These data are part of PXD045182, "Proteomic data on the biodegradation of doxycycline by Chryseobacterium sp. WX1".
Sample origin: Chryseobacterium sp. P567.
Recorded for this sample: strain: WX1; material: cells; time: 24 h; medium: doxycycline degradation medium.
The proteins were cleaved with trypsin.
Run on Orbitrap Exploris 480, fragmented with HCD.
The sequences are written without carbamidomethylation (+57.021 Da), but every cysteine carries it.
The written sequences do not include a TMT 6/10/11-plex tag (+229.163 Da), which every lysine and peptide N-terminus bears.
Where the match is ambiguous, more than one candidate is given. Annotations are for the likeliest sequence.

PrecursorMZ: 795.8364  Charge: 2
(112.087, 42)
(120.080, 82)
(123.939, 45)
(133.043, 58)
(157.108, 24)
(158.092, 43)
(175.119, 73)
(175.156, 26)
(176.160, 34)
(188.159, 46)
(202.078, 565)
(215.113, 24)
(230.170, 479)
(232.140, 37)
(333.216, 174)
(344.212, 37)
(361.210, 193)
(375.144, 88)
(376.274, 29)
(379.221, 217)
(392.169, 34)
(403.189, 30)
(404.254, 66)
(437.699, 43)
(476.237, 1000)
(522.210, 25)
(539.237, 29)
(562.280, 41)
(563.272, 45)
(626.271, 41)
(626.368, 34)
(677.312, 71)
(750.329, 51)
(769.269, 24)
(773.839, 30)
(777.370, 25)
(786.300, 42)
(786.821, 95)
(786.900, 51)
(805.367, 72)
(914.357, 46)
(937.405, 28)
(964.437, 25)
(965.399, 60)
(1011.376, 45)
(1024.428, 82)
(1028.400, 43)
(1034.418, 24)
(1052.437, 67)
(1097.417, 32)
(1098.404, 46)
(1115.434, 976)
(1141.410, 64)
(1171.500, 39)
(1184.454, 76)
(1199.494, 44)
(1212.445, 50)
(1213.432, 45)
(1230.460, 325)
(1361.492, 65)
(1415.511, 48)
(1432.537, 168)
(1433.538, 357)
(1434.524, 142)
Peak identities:
112.087 → Imm-R-NH3
120.080 → Imm-F
133.043 → Imm-C(cam)
157.108 → y1-H2O
158.092 → y1-NH3
175.119 → y1
215.113 → y2-NH3
230.170 → cleaved tag
232.140 → y2
333.216 → a1
361.210 → b1
375.144 → y3-NH3
392.169 → y3
476.237 → b2
522.210 → y4-NH3
539.237 → y4
563.272 → b3
626.271 → y5
677.312 → b4
769.269 → y6-NH3
777.370 → a5
786.300 → y6
786.821 → precursor-H2O^2+
805.367 → b5
914.357 → y7
937.405 → a6
965.399 → b6
1011.376 → y8-NH3
1028.400 → y8
1034.418 → b7-H2O
1052.437 → b7
1097.417 → y9-H2O
1098.404 → y9-NH3
1115.434 → y9
1171.500 → a8
1199.494 → b8
1212.445 → y10-H2O
1213.432 → y10-NH3
1230.460 → y10
Leading candidate: MN[Deamidated]SNQCSFCGR
Assignment confidence: 99%
Alternatives: none
Modified residues: deamidation on N2
Molecular formula: C59[13C]4H100N19[15N]O22S3
Mass error: -0.3 ppm
Bonds covered: 10 of 10
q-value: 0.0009
Order not shown by the fragments: none